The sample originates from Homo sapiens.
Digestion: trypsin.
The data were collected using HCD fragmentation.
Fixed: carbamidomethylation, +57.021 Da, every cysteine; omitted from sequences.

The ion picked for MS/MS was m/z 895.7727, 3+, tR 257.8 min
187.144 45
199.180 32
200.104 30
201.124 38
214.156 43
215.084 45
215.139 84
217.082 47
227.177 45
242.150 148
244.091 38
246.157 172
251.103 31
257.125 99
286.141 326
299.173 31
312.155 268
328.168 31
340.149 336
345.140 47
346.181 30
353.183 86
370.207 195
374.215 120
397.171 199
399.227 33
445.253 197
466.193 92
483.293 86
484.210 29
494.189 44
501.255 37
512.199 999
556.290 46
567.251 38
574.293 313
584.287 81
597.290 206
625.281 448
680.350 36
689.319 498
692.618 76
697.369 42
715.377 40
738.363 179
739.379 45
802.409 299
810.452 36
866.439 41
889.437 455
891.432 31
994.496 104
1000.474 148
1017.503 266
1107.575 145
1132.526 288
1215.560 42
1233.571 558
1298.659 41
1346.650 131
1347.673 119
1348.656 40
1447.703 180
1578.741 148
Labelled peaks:
- 512.199: b5
- 1233.571: y11
- 689.319: y6
- 889.437: y8
- 625.281: b6
- 340.149: b3
- 286.141: internal-DIG
- 574.293: y5
- 802.409: y7
- 1132.526: y10
- 312.155: a3
- 1017.503: y9
- 597.290: a6
- 397.171: b4
- 445.253: y4
- 370.207: internal-LQQ
- 1447.703: y13
- 738.363: b7
- 246.157: y2
- 1000.474: y9-NH3
- 1578.741: y14
- 242.150: internal-LQ
- 1107.575: b10
- 1346.650: y12
- 374.215: y3
- 994.496: b9
- 257.125: internal-QQ
- 483.293: internal-ILQQ
- 215.139: internal-TI
- 217.082: internal-TD
- 345.140: internal-TDQ
- 556.290: y5-H2O
- 187.144: internal-TI-CO
- 227.177: internal-IL
- 494.189: b5-H2O
- 214.156: internal-LQ-CO
- 1215.560: y11-H2O
- 866.439: b8
- 244.091: internal-DQ
- 201.124: internal-SL
- 399.227: internal-IGDI
- 199.180: internal-IL-CO
- 328.168: internal-IMT-H2O
- 346.181: internal-IMT
- 200.104: internal-AQ
Possible peptides:
1. [Gln->pyro-Glu]-QDIGDILQQIMTITDQSLDEAQAR, 99%
Chemical formula: C112H185N31O43S
Precursor mass error: -0.0 ppm
Matched intensity: 89%
Backbone bonds with an ion: 20 of 23
Measured neutral mass: 2684.296 Da
Order taken from the database: Q1-I3, A23-R24